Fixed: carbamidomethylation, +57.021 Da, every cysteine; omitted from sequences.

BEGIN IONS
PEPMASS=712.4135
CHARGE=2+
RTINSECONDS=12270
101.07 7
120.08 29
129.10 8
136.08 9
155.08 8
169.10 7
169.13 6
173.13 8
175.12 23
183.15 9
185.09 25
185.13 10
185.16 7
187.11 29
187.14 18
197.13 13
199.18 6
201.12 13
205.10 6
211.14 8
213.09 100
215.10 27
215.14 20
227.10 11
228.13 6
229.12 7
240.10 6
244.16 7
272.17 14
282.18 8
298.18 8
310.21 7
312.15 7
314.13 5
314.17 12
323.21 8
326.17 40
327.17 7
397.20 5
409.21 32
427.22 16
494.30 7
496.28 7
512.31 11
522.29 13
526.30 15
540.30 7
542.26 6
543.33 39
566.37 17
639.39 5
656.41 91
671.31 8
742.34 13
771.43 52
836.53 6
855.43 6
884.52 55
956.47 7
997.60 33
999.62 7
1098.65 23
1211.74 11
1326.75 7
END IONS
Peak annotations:
175.12,y1+ +R
543.33,y5+
656.41,y6+ +L
771.43,y7+ +D
884.52,y8+ +I
997.60,y9+ +L
1098.65,y10+ +T
1211.74,y11+ +L
1326.75,y12+ +D
213.09,b2+ +PD
326.17,b3+ +L
427.22,b4+ +T
540.30,b5+ +L
526.30,y5-NH3+
409.21,b4-H2O+
522.29,b5-H2O+
185.09,a2+
298.18,a3+
512.31,a5+
155.08,int. PG
183.15,int. LP-CO
187.14,int. LT-CO
197.13,int. LT-H2O
201.12,int. DL-CO
211.14,int. LP
215.14,int. LT
229.12,int. DL
Candidate sequences:
1. PDLTLIDLPGITR: 0.70
2. PDLTIIDLPGITR: 0.25
Leucine and isoleucine cannot be told apart here.

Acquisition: Sample from Homo sapiens. Recorded for this sample: material: breast tumour tissue (FFPE) spiked with super-SILAC mix. The peptide ions were fragmented by HCD.